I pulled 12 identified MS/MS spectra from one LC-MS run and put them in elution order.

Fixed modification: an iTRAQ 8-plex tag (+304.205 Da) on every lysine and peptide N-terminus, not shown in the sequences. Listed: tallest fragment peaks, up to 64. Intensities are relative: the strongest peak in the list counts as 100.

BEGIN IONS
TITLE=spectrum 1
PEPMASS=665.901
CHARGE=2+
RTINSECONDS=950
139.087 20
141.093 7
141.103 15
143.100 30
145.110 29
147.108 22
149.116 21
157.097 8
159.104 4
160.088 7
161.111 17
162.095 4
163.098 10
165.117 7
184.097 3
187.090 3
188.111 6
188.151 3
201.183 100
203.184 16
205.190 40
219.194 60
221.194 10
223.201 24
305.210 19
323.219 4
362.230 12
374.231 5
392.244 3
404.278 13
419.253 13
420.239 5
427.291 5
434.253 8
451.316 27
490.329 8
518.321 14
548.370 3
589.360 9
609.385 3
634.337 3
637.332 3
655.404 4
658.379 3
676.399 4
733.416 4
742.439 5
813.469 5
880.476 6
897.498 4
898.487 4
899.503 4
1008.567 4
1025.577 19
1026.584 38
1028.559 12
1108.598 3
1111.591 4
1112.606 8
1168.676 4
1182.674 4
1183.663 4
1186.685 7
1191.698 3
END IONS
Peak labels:
451.316 → y1 +K
655.404 → y3 +GF
742.439 → y4 +S
813.469 → y5 +A
362.230 → b1 +G
419.253 → b2 +G
518.321 → b3 +V
589.360 → b4 +A
676.399 → b5 +S
733.416 → b6 +G
880.476 → b7 +F
658.379 → b5-H2O
490.329 → a3
305.210 → whole tag
Putative IDs:
- GGVASGFK (0.90)
Backbone bonds with an ion: 7 of 7

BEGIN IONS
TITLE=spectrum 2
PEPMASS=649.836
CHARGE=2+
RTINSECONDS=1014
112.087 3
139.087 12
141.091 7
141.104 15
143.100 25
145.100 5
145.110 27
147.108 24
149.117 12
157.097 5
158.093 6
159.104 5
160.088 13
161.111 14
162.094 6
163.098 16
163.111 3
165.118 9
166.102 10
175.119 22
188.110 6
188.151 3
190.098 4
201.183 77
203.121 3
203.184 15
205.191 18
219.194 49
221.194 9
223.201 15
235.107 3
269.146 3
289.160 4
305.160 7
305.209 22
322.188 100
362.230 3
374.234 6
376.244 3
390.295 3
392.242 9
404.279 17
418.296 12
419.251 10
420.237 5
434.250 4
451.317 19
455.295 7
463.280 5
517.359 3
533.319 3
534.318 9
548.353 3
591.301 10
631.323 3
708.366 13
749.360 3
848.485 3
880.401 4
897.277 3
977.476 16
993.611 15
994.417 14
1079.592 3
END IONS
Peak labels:
175.119 → y1 +R
322.188 → y2 +F
708.366 → y6
880.401 → y8 +GD
419.251 → b1 +N
591.301 → b3 +GD
749.360 → b5 +GT
977.476 → b7 +ID
158.093 → y1-NH3
305.160 → y2-NH3
112.087 → imm R-NH3
305.209 → whole tag
Putative IDs:
- NGDGTIDFR (0.99)
Backbone bonds with an ion: 5 of 8

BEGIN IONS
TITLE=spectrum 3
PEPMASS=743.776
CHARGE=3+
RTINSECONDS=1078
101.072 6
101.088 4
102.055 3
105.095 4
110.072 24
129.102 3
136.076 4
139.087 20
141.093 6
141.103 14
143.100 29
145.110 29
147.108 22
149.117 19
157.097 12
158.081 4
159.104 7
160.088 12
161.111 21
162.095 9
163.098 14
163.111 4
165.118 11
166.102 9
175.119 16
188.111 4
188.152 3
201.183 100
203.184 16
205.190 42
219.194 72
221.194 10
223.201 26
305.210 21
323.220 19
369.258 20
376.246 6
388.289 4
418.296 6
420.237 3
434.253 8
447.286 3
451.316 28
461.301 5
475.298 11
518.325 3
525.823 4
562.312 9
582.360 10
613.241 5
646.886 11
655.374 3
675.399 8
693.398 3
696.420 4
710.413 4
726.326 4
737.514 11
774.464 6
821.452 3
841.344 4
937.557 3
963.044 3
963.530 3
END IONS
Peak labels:
451.316 → y1 +K
582.360 → y2 +M
710.413 → y3 +Q
937.557 → y5 +VQ
737.514 → b1 +K
369.258 → b1++
475.298 → b3++ +PD
525.823 → b4++ +T
646.886 → b6++ +IE
696.420 → b7++ +V
693.398 → y3-NH3
821.452 → y4-NH3
101.072 → imm Q
102.055 → imm E
305.210 → whole tag
Putative IDs:
- KPDTIEVQQMK (0.90)
Backbone bonds with an ion: 8 of 10

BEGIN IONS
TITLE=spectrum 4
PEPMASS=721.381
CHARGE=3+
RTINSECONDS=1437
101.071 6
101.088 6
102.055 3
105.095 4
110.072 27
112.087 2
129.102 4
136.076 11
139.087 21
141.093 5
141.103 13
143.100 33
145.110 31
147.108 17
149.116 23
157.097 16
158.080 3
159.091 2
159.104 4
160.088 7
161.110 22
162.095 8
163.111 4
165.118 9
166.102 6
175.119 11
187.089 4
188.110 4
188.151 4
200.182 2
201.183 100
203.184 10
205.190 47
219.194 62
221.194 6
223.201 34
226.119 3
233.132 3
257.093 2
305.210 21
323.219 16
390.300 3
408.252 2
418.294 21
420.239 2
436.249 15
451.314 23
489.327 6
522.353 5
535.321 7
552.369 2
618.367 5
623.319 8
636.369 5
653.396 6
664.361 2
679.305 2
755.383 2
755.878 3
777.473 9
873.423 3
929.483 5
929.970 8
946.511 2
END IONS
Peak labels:
451.314 → y1 +K
522.353 → y2 +A
653.396 → y3 +M
418.294 → b1 +L
489.327 → b2 +A
618.367 → b3 +E
946.511 → b6 +QAE
755.383 → b10++
636.369 → y3-NH3
929.483 → b6-NH3
390.300 → a1
101.071 → imm Q
102.055 → imm E
112.087 → imm R-NH3
136.076 → imm Y
305.210 → whole tag
Putative IDs:
- LAEQAERYEDMAK (0.90)
Backbone bonds with an ion: 7 of 12
Source protein: 14-3-3 protein zeta-like (A0A3Q1F6K3)

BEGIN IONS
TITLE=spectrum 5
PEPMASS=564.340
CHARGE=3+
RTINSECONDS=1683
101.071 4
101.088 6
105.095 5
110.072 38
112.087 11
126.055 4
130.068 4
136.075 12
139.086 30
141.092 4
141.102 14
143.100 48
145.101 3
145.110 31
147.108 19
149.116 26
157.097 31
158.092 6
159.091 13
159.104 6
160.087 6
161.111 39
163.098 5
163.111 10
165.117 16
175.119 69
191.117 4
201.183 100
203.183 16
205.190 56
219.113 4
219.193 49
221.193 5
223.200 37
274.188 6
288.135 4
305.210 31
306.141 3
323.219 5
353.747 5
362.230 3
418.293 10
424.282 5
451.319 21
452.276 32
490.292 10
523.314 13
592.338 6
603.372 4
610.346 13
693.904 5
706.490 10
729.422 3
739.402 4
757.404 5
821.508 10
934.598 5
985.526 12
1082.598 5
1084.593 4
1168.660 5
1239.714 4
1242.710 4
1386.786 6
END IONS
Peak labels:
175.119 → y1 +R
274.188 → y2 +V
706.490 → y3 +K
353.747 → y3++
821.508 → y4 +D
934.598 → y5 +I
1239.714 → y8 +ASF
452.276 → b1 +F
523.314 → b2 +A
610.346 → b3 +S
757.404 → b4 +F
985.526 → b6 +ID
158.092 → y1-NH3
592.338 → b3-H2O
739.402 → b4-H2O
424.282 → a1
729.422 → a4
288.135 → internal-ASF-H2O
306.141 → internal-ASF
112.087 → imm R-NH3
305.210 → whole tag
Putative IDs:
- FASFIDKVR (0.99)
Backbone bonds with an ion: 8 of 8

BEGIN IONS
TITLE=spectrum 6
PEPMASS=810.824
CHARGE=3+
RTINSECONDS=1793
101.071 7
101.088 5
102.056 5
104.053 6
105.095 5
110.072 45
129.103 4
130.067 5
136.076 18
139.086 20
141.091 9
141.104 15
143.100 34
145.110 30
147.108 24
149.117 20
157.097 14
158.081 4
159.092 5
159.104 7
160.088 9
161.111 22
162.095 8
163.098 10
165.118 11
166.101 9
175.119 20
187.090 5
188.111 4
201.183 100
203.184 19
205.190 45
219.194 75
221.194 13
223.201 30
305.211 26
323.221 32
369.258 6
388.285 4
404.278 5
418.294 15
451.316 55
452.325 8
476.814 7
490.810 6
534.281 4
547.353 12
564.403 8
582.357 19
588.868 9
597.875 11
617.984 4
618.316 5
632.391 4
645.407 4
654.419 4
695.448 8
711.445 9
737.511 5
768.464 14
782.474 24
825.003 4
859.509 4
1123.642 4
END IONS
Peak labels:
451.316 → y1 +K
582.357 → y2 +M
695.448 → y3 +I
782.474 → y4 +S
1123.642 → y7 +NNI
737.511 → b1 +K
369.258 → b1++
490.810 → b3++ +GW
547.353 → b4++ +L
597.875 → b5++ +T
654.419 → b6++ +I
711.445 → b7++ +N
768.464 → b8++ +N
825.003 → b9++ +I
588.868 → b5-H2O++
645.407 → b6-H2O++
859.509 → b10-H2O++
104.053 → imm M
159.092 → imm W
305.211 → whole tag
Putative IDs:
- KGWLTINNISIMK (0.99)
Backbone bonds with an ion: 11 of 12

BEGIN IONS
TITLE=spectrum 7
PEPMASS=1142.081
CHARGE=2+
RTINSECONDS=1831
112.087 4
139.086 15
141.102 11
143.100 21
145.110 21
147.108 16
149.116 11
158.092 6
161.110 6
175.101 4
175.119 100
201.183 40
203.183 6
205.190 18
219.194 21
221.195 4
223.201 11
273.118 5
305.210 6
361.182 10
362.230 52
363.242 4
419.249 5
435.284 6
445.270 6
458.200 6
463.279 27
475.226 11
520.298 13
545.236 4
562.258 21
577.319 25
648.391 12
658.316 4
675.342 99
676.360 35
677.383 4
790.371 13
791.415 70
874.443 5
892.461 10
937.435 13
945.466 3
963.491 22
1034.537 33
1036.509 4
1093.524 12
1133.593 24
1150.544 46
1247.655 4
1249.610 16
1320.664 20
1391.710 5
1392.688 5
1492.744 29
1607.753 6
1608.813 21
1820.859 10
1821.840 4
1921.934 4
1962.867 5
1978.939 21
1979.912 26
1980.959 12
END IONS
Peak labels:
175.119 → y1 +R
361.182 → y3 +AD
475.226 → y4 +N
562.258 → y5 +S
675.342 → y6 +I
790.371 → y7 +D
937.435 → y8 +F
1036.509 → y9 +V
1093.524 → y10 +G
1150.544 → y11 +G
1249.610 → y12 +V
1320.664 → y13 +A
1391.710 → y14 +A
1492.744 → y15 +T
1607.753 → y16 +D
1820.859 → y19 +GGV
1921.934 → y20 +T
362.230 → b1 +G
463.279 → b2 +T
520.298 → b3 +G
577.319 → b4 +G
791.415 → b6 +VD
892.461 → b7 +T
963.491 → b8 +A
1034.537 → b9 +A
1133.593 → b10 +V
1247.655 → b12 +GG
1608.813 → b15 +VFD
158.092 → y1-NH3
273.118 → y2-NH3
458.200 → y4-NH3
545.236 → y5-NH3
658.316 → y6-NH3
445.270 → b2-H2O
874.443 → b7-H2O
435.284 → a2
112.087 → imm R-NH3
305.210 → whole tag
Putative IDs:
- GTGGVDTAAVGGVFDISNADR (0.99)
Backbone bonds with an ion: 19 of 20

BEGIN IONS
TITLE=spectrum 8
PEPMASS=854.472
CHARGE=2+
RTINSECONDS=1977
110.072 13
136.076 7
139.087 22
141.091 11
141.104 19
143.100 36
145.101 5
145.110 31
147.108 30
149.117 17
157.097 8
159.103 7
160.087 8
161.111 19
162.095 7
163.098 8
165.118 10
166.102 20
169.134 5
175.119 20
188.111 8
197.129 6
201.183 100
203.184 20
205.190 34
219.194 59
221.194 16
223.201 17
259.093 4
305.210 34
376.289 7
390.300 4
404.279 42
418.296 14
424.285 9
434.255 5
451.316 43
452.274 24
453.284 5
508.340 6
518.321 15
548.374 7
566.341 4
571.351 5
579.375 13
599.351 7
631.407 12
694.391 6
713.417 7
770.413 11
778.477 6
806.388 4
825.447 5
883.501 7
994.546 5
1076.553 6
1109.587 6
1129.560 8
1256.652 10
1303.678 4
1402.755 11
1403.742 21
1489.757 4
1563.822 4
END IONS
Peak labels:
451.316 → y1 +K
508.340 → y2 +G
579.375 → y3 +A
694.391 → y4 +D
825.447 → y5 +M
1109.587 → y8 +GNL
1256.652 → y9 +F
452.274 → b1 +F
599.351 → b2 +F
770.413 → b4 +GN
883.501 → b5 +L
1129.560 → b7 +MD
424.285 → a1
571.351 → a2
305.210 → whole tag
Putative IDs:
- FFGNLMDAGK (0.99)
Backbone bonds with an ion: 8 of 9
Source protein: Phosphoglucomutase 1 (A0A3Q1F7S9)

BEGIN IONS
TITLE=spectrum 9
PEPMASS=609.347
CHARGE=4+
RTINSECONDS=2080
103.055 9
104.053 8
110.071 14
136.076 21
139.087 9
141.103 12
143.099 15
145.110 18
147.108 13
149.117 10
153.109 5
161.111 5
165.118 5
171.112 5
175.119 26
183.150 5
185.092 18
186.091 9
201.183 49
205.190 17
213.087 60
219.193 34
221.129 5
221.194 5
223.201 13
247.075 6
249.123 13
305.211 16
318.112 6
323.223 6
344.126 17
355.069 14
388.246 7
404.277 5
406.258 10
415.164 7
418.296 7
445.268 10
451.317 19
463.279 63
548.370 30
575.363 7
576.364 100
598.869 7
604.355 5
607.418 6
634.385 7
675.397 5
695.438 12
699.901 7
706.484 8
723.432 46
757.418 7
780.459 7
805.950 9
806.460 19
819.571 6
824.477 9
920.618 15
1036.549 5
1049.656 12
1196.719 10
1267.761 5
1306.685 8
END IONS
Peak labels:
175.119 → y1 +R
607.418 → y2 +K
706.484 → y3 +V
819.571 → y4 +I
920.618 → y5 +T
1049.656 → y6 +E
1196.719 → y7 +F
598.869 → y7++
1267.761 → y8 +A
634.385 → y8++
699.901 → y9++ +M
757.418 → y10++ +D
805.950 → y11++ +P
406.258 → b1 +T
463.279 → b2 +G
576.364 → b3 +L
723.432 → b4 +F
824.477 → b5 +T
1036.549 → b7 +PD
445.268 → b2-H2O
806.460 → b5-H2O
548.370 → a3
695.438 → a4
171.112 → internal-GL
185.092 → internal-PD-CO
213.087 → internal-PD
221.129 → internal-FT-CO
247.075 → internal-DM
249.123 → internal-FT
318.112 → internal-DMA
344.126 → internal-PDM
415.164 → internal-PDMA
104.053 → imm M
305.211 → whole tag
Putative IDs:
- TGLFTPDMAFETIVKR (0.99)
Backbone bonds with an ion: 15 of 15

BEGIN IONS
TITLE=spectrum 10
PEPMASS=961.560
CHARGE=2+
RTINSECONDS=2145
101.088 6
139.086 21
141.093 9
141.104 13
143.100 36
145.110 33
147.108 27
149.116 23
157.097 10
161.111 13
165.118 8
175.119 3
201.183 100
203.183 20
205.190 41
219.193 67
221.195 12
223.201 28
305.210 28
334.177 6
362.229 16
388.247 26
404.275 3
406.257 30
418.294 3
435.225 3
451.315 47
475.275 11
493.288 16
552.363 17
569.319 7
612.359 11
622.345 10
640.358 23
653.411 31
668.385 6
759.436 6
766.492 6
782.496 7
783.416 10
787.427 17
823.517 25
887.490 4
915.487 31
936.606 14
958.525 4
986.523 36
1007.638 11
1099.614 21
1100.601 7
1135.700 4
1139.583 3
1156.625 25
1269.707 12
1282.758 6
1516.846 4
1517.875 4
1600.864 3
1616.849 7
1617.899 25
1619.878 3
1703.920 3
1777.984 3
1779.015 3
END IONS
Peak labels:
451.315 → y1 +K
552.363 → y2 +T
653.411 → y3 +T
766.492 → y4 +I
823.517 → y5 +G
936.606 → y6 +L
1007.638 → y7 +A
1135.700 → y8 +Q
1282.758 → y9 +F
1516.846 → y11 +SF
406.257 → b1 +T
493.288 → b2 +S
640.358 → b3 +F
787.427 → b4 +F
915.487 → b5 +Q
986.523 → b6 +A
1099.614 → b7 +L
1156.625 → b8 +G
1269.707 → b9 +I
475.275 → b2-H2O
622.345 → b3-H2O
1139.583 → b8-NH3
612.359 → a3
887.490 → a5
958.525 → a6
305.210 → whole tag
Putative IDs:
- TSFFQALGITTK (0.99)
Backbone bonds with an ion: 11 of 11

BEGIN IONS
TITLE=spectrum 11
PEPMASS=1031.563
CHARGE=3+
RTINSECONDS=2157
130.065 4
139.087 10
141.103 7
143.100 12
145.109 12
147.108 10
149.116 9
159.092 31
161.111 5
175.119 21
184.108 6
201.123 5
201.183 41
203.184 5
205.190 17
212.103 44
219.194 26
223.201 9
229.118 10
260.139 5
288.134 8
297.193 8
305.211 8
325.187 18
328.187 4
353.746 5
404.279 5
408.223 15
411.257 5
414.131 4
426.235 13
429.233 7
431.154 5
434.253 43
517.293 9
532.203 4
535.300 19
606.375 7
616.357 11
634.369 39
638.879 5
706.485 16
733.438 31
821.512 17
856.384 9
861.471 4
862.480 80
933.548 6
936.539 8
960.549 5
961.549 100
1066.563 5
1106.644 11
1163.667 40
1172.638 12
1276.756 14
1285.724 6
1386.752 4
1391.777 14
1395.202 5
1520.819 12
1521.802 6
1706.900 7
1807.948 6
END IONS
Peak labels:
175.119 → y1 +R
706.485 → y3 +VK
353.746 → y3++
821.512 → y4 +D
411.257 → y4++
936.539 → y5 +D
1106.644 → y7 +GL
1163.667 → y8 +G
1276.756 → y9 +I
638.879 → y9++
1391.777 → y10 +D
1520.819 → y11 +E
1706.900 → y12 +W
1807.948 → y13 +T
1066.563 → y16++ +PNI
434.253 → b1 +E
535.300 → b2 +T
634.369 → b3 +V
733.438 → b4 +V
862.480 → b5 +E
961.549 → b6 +V
1172.638 → b8 +PN
1285.724 → b9 +I
517.293 → b2-H2O
616.357 → b3-H2O
606.375 → a3
933.548 → a6
184.108 → internal-PN-CO
201.123 → internal-TV
212.103 → internal-PN
229.118 → internal-VE
260.139 → internal-TW-CO
288.134 → internal-TW
325.187 → internal-PNI
328.187 → internal-VVE
426.235 → internal-PNIT
429.233 → internal-TVVE
431.154 → internal-WED
532.203 → internal-TWED
159.092 → imm W
305.211 → whole tag
Putative IDs:
- ETVVEVPNITWEDIGGLDDVKR (0.99)
Backbone bonds with an ion: 18 of 21
Source protein: Transitional endoplasmic reticulum ATPase (A0A3Q1EVW8)

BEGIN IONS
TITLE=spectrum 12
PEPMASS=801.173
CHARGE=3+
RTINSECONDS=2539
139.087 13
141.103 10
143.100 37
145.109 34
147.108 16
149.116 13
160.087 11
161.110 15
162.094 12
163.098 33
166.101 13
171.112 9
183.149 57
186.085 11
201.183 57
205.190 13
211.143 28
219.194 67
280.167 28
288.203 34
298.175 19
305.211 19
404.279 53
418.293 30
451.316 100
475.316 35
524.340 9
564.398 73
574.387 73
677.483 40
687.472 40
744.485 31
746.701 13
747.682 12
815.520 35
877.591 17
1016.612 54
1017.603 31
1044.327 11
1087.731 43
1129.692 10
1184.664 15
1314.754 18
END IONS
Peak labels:
451.316 → y1 +K
564.398 → y2 +L
677.483 → y3 +L
877.591 → y5 +SL
1087.731 → y7 +PL
404.279 → b1 +V
475.316 → b2 +A
574.387 → b3 +V
687.472 → b4 +L
744.485 → b5 +G
815.520 → b6 +A
1016.612 → b9 +SGG
1129.692 → b10 +I
1314.754 → b12 +GQ
171.112 → internal-AV
183.149 → internal-PL-CO
186.085 → internal-GQ
211.143 → internal-PL
280.167 → internal-PLS-H2O
298.175 → internal-PLS
524.340 → internal-PLSLL
305.211 → whole tag
Putative IDs:
- VAVLGASGGIGQPLSLLLK (0.99)
Backbone bonds with an ion: 13 of 18
Source protein: Malate dehydrogenase, mitochondrial (A0A3Q1G872)

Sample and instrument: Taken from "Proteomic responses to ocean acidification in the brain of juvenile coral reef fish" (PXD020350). The sample comes from Acanthochromis polyacanthus. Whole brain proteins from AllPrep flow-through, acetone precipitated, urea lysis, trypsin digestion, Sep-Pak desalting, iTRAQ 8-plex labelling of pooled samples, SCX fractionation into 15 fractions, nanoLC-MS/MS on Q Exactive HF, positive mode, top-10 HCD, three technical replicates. Experimental condition: material: whole brain; time: juvenile, 5 weeks old; extract: protein, tryptic peptides, SCX fractionated; mixed channels: control and elevated CO2 (short-term, long-term, inter-generational) for sensitive and tolerant parental phenotypes. Digestion: trypsin. Instrument | Q Exactive HF.